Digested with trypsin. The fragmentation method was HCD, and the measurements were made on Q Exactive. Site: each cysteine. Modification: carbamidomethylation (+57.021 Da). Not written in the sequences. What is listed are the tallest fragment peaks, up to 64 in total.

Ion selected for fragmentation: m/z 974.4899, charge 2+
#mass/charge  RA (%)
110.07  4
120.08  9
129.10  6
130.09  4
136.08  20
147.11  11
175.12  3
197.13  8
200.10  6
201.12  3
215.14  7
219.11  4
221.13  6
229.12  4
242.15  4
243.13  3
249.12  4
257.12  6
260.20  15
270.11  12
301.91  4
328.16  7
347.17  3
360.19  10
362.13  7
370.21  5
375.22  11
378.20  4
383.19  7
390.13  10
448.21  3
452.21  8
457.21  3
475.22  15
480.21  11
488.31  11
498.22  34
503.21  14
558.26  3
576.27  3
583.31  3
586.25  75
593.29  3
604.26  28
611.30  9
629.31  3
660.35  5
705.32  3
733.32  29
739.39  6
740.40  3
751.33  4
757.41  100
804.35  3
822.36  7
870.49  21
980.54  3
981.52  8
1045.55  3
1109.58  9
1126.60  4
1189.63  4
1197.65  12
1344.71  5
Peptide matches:
  (-17.03)-QDYLTFAQQLPGDLDIK, almost certain
Mods: cyclisation to pyroglutamate on the N-terminus
Chemical formula: C89H134N20O29
Calculated mass: 1946.9626 Da
Error: +1.4 ppm
Bond coverage: 12 of 16
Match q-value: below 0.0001
Residues the ladder does not order: Q1-Y3, G12-D13
Explained peaks: immonium F = 120.08, y1-H2O+ = 129.10, y1-NH3+ = 130.09, immonium Y = 136.08, y1+ = 147.11, internal-LT-H2O = 197.13, internal-AQ = 200.10, internal-DL-CO = 201.12, internal-LT = 215.14, internal-FA = 219.11, internal-TF-CO = 221.13, internal-DL = 229.12, internal-QL = 242.15, internal-TF = 249.12, internal-QQ = 257.12, y2+ = 260.20, internal-PGD = 270.11, internal-AQQ = 328.16, internal-FAQ = 347.17, internal-YLT-H2O = 360.19, a3+ = 362.13, internal-QQL = 370.21, y3+ = 375.22, internal-YLT = 378.20, internal-LPGD = 383.19, b3+ = 390.13, internal-TFAQ = 448.21, y4+ = 488.31, internal-PGDLD = 498.22, b4+ = 503.21, a5+ = 576.27, b5-H2O+ = 586.25, b5+ = 604.26, internal-PGDLDI = 611.30, y6+ = 660.35, b6-H2O+ = 733.32, b6+ = 751.33, y7+ = 757.41, b7-H2O+ = 804.35, b7+ = 822.36, y8+ = 870.49, y9-H2O+ = 980.54, y9-NH3+ = 981.52, y10-NH3+ = 1109.58, y10+ = 1126.60, y11+ = 1197.65, y12+ = 1344.71